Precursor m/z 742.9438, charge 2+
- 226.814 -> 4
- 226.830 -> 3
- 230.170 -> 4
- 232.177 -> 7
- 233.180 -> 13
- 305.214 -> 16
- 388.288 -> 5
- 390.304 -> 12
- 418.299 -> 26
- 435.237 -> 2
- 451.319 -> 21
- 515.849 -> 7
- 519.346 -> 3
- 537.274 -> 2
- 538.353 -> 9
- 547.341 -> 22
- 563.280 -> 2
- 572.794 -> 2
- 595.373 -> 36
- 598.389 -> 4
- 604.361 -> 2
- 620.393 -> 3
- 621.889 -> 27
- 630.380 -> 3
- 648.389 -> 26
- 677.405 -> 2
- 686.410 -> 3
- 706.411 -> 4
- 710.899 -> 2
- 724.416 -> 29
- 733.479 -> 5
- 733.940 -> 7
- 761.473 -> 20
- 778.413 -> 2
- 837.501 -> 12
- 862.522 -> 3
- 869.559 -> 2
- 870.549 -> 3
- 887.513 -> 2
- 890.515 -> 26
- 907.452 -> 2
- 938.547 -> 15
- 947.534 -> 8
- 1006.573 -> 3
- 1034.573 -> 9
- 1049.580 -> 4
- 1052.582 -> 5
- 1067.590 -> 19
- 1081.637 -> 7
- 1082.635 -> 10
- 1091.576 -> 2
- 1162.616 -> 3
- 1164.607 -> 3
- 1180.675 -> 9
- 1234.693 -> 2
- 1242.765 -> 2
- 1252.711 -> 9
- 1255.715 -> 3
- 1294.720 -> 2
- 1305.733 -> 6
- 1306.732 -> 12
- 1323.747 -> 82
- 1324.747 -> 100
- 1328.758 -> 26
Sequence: (tmtpro)-LETIEGSK(tmtpro)
Match confidence: very strong, 99%
Next best: none close
Chemical formula: C53[13C]14H115N11[15N]4O21
Calculated monoisotopic mass: 1483.8743 Da
Precursor error: -0.8 ppm
Intensity explained: 47%
Observed mass: 1483.873 Da
Fragment matches: 451.319 is y1, 538.353 is y2, 595.373 is y3, 724.416 is y4, 837.501 is y5, 938.547 is y6, 1067.590 is y7, 418.299 is b1, 547.341 is b2, 648.389 is b3, 761.473 is b4, 890.515 is b5, 947.534 is b6, 1034.573 is b7, 706.411 is y4-H2O, 1049.580 is y7-H2O, 630.380 is b3-H2O, 390.304 is a1, 519.346 is a2, 620.393 is a3, 733.479 is a4, 862.522 is a5, 1006.573 is a7, 733.940 is parent-H2O 2+, 305.214 is cleaved tag

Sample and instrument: Digested with trypsin. The spectra were recorded on Orbitrap Fusion Lumos.